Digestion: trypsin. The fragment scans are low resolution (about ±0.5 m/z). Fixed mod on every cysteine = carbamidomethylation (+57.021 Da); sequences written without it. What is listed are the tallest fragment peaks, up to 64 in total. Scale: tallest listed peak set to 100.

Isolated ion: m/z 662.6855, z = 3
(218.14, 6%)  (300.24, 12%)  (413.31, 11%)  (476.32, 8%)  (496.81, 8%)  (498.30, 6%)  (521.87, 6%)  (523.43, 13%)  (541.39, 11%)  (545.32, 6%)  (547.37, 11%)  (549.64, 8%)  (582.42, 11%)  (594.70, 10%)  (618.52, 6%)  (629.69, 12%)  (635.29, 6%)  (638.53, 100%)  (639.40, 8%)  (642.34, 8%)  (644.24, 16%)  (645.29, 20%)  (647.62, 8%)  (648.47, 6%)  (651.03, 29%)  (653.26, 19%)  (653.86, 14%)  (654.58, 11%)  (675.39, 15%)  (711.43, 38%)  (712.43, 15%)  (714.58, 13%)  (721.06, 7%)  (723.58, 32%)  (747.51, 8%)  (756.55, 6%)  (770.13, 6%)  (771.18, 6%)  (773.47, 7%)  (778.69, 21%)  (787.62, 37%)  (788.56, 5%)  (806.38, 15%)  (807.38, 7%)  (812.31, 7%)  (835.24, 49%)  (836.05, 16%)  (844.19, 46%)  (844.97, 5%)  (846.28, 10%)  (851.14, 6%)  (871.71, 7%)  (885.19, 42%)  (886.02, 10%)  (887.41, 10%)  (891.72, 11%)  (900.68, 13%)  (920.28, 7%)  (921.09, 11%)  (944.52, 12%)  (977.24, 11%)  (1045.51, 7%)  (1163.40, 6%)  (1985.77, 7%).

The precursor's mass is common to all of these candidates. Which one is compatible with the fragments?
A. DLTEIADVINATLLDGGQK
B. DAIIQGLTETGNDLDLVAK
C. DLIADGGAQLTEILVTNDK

DAIIQGLTETGNDLDLVAK, candidate B. Matched b and y ions per candidate: 0 for A, 17 for B and 3 for C.

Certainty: 99%
Peak identities: 218.14 y2 +AK, 545.32 y5 +DLV, 773.47 y7 +DL, 887.41 y8 +N, 944.52 y9 +G, 1045.51 y10 +T, 523.43 y10++, 638.53 y12++ +TE, 723.58 y14++ +GL, 787.62 y15++ +Q, 844.19 y16++ +I, 900.68 y17++ +I, 300.24 b3 +DAI, 413.31 b4 +I, 541.39 b5 +Q, 711.43 b7 +GL, 812.31 b8 +T, 521.87 b10++ +ET, 885.19 b17++, 756.55 y7-NH3, 714.58 y14-H2O++, 891.72 y17-H2O++, 770.13 b15-H2O++, 629.69 y12-H2O++ or y12-NH3++, 778.69 y15-H2O++ or b15++, 835.24 b16++ or y16-H2O++, 712.43 b7 13C